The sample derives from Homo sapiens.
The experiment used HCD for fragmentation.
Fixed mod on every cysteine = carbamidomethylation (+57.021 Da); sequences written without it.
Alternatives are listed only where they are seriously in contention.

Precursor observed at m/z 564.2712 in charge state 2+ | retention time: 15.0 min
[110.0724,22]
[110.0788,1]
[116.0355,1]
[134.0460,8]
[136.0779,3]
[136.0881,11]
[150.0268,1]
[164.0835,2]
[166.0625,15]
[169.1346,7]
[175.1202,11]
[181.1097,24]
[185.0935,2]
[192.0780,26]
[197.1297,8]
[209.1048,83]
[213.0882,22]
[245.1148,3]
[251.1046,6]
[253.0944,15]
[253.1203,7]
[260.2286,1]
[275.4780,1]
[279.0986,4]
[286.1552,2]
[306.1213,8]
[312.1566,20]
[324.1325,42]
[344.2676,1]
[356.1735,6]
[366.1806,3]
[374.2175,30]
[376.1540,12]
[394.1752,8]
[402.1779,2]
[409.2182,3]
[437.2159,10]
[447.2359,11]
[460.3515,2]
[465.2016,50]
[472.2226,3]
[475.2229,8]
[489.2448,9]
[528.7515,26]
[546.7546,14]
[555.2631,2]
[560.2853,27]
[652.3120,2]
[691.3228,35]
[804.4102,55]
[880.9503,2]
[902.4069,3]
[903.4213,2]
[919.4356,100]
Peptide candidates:
1) AHDLMADAQR (prob. 99%)
Modifications: none
Molecular formula: C45H74N16O16S
Explained intensity: 65%
Bonds covered: 8 of 9
Fragment assignments: y8 919.4356; b2 209.1048; y7 804.4102; b3 324.1325; y6 691.3228; y3 374.2175; y5 560.2853; y9^2 528.7515; a2 181.1097; Imm-H 110.0724; internal-HD 253.0944; y1 175.1202; b4 437.2159; y4 489.2448; b3-18 306.1213; y8-17 902.4069; y4-17 472.2226; internal-HDL 366.1806; y2-17 286.1552; p-18^2 555.2631